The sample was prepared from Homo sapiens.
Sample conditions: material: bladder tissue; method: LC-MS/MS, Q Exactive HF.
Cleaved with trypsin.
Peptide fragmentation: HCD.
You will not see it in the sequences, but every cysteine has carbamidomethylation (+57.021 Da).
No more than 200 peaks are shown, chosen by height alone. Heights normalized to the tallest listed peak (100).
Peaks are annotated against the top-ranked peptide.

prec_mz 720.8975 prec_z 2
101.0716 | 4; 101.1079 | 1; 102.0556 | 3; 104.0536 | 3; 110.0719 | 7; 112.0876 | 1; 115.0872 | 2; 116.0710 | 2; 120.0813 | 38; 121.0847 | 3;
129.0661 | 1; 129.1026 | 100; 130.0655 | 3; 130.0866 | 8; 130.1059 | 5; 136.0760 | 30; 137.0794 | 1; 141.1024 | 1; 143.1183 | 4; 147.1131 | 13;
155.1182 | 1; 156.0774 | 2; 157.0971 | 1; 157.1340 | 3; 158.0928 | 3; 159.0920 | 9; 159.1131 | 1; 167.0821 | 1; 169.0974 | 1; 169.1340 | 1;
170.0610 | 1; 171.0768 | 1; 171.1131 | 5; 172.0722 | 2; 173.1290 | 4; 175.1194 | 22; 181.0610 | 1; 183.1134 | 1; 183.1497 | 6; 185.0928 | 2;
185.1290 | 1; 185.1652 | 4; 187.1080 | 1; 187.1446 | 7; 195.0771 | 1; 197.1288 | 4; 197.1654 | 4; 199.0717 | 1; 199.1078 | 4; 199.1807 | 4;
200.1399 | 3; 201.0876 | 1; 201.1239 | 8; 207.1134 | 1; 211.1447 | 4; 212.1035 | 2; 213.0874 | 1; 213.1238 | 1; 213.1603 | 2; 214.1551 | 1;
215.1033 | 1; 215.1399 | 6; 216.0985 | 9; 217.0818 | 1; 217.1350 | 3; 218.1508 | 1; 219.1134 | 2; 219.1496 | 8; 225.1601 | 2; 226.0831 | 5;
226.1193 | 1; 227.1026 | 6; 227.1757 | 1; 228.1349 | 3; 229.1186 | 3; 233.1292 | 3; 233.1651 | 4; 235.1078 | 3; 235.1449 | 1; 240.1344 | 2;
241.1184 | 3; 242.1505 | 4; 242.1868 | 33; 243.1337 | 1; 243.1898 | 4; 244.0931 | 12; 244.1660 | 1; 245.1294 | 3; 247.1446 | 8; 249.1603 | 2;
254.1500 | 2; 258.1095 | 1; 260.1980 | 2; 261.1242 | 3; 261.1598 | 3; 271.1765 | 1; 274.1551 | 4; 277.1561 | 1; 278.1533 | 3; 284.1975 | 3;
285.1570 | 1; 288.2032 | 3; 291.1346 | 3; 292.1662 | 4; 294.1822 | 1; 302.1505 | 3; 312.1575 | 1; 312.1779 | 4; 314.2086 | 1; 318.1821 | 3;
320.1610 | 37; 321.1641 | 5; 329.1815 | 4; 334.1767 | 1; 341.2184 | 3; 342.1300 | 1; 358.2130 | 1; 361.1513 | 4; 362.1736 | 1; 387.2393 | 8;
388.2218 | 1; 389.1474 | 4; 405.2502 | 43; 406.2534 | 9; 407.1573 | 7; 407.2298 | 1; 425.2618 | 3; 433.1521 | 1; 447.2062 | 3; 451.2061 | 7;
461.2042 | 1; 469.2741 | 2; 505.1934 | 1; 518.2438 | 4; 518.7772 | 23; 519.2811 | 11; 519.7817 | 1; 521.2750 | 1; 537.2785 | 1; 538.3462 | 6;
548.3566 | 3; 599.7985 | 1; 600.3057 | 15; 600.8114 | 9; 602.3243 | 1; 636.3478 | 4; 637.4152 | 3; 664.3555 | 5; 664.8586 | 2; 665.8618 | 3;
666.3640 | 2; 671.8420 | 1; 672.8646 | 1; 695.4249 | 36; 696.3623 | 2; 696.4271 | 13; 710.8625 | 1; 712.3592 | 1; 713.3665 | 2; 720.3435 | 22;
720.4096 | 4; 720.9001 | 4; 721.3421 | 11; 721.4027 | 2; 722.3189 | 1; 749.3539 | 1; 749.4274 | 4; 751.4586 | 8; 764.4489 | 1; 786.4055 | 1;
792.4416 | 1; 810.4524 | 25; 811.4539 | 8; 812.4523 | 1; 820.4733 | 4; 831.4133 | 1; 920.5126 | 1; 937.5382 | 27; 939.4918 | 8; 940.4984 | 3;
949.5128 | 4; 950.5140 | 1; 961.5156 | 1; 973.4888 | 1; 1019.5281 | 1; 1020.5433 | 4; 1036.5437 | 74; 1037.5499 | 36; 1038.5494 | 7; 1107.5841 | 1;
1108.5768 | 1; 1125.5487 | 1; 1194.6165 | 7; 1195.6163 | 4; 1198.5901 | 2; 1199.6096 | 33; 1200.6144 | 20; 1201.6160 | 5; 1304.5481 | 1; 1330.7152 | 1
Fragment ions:
- 175.12: y1 +R
- 288.20: y2 +L
- 548.36: y4 +FL
- 695.42: y5 +F
- 810.45: y6 +N[+0.9840]
- 939.49: y7 +E
- 1036.54: y8 +P
- 518.78: y8^2
- 1199.61: y9 +Y
- 600.31: y9^2
- 664.36: y10^2 +K
- 242.19: b2 +IK
- 405.25: b3 +Y
- 158.09: y1-NH3
- 271.18: y2-NH3
- 1019.53: y8-NH3
- 225.16: b2-NH3
- 387.24: b3-H2O
- 388.22: b3-NH3
- 720.90: p^2
- 199.11: int PE-CO
- 199.18: int LL-CO
- 227.10: int PE
- 227.18: int LL
- 233.13: int YP-CO
- 233.17: int FL-CO
- 261.12: int YP
- 261.16: int FL
- 292.17: int KY
- 342.13: int PEN[+0.9840]
- 505.19: int YPEN[+0.9840]
- 749.35: int PEN[+0.9840]FFL
- 101.11: immonium K
- 102.06: immonium E
- 112.09: immonium R-NH3
- 120.08: immonium F
- 136.08: immonium Y
- 121.08: immonium F isotope
- 137.08: immonium Y isotope
- 243.19: b2 isotope
- 406.25: b3 isotope
- 519.28: y8^2 isotope
- 519.78: y8^2 2nd isotope
- 600.81: y9^2 isotope
- 664.86: y10^2 isotope
- 696.43: y5 isotope
- 721.40: p^2 isotope
- 811.45: y6 isotope
- 812.45: y6 2nd isotope
- 940.50: y7 isotope
- 1037.55: y8 isotope
- 1038.55: y8 2nd isotope
- 1200.61: y9 isotope
- 1201.62: y9 2nd isotope
Proposed peptide: IKYPEN[+0.9840]FFLLR
Confidence in the match: 99%
Not ruled out: none in contention
Elemental formula: C71H105N15O17
Bond coverage: 9 of 10